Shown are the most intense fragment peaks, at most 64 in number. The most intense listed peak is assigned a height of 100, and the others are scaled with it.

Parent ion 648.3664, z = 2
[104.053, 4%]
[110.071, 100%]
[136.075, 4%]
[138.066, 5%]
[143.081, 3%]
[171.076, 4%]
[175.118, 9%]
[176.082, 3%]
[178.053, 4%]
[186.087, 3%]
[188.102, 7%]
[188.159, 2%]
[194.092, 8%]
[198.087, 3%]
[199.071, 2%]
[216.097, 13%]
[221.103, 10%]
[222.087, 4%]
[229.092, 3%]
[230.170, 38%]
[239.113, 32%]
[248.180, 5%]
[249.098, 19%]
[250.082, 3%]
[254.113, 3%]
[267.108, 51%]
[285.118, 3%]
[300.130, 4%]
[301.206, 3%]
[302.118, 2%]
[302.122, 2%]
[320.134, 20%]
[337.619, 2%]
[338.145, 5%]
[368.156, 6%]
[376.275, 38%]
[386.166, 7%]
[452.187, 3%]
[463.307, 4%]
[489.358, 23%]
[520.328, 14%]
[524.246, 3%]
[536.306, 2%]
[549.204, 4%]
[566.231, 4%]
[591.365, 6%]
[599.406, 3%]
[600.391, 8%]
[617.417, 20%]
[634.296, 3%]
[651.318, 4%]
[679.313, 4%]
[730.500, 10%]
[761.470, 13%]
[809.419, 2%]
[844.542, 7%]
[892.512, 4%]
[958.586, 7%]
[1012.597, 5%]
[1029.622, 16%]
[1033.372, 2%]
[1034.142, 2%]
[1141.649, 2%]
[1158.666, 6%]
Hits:
1) HEANNLQLK[TMT6plex] - 99%
Chemical formula: C53[13C]4H95N16[15N]O17; Monoisotopic mass: 1294.7196 Da; Precursor error: -1.1 ppm; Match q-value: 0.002
Labelled peaks:
- imm H, 110.071
- internal AN, 186.087
- internal NN, 229.092
- cleaved tag, 230.170
- a2, 239.113
- b2-H2O, 249.098
- b2, 267.108
- internal ANN, 300.130
- b3-H2O, 320.134
- b3, 338.145
- y1, 376.275
- b4, 452.187
- y2, 489.358
- b5-NH3, 549.204
- b5, 566.231
- y3-H2O, 599.406
- y3-NH3, 600.391
- y3, 617.417
- a6, 651.318
- b6, 679.313
- y4, 730.500
- y5, 844.542
- y6, 958.586
- y7-NH3, 1012.597
- y7, 1029.622
- y8-NH3, 1141.649
- y8, 1158.666

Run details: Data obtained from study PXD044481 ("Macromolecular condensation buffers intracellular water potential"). Sample organism: Mus musculus. Lysis in urea, Lys-C/trypsin digestion, TMT10plex labelling, pooled, basic pH reverse-phase fractionation into 18 fractions, nanoLC-MS/MS on Q Exactive Plus, data-dependent acquisition. Digested with trypsin. Peptide fragmentation: HCD.